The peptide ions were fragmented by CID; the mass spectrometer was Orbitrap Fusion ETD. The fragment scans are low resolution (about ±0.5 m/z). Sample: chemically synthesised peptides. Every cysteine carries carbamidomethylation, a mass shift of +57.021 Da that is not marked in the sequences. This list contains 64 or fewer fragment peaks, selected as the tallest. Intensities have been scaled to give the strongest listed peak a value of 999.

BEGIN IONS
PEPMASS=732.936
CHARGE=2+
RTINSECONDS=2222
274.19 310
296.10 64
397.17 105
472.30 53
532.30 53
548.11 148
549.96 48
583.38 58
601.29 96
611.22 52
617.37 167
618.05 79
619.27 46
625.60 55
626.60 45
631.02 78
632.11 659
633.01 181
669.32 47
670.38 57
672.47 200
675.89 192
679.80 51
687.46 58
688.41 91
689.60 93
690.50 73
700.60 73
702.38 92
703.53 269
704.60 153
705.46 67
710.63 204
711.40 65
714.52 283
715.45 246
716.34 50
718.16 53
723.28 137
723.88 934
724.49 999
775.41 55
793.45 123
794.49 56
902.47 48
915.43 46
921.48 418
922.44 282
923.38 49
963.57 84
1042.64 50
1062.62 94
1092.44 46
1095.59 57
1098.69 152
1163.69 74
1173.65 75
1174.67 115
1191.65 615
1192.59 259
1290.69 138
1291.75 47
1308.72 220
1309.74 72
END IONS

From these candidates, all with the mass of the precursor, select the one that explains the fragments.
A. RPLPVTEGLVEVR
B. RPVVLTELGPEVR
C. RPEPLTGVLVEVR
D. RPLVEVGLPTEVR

Final answer: A, RPLPVTEGLVEVR. Matching b and y ions: 13 for A, 7 for B, 8 for C and 10 for D.

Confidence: 0.99
Assigned peaks: 274.19 (y2), 672.47 (y6), 902.47 (y8), 1098.69 (y10), 549.96 (y10²⁺), 1308.72 (y12), 793.45 (b7), 963.57 (b9), 1062.62 (b10), 1191.65 (b11), 1290.69 (b12), 775.41 (b7-H2O), 1173.65 (b11-H2O), 1174.67 (b11-NH3), 1163.69 (a11), 723.88 (prec-H2O²⁺), 794.49 (b7+i), 1192.59 (b11+i), 1309.74 (y12+i)